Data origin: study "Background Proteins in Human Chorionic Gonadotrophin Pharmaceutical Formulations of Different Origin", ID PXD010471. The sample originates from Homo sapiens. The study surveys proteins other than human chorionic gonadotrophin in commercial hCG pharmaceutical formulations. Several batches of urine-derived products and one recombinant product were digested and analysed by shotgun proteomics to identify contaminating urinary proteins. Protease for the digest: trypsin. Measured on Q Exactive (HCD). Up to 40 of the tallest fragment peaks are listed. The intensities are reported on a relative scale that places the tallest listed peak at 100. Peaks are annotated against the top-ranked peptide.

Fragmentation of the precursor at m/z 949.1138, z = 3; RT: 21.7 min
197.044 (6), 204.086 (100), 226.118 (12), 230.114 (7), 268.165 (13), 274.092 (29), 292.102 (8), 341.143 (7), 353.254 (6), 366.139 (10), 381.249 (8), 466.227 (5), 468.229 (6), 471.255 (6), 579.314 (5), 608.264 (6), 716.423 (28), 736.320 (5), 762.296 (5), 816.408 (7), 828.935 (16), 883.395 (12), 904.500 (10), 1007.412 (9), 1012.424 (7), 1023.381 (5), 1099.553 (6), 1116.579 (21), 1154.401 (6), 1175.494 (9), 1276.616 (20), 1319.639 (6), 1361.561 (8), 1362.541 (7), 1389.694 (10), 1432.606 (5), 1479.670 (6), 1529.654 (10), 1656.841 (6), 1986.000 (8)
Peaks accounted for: none made
Leading candidate: not identified
Observed mass: 2844.320 Da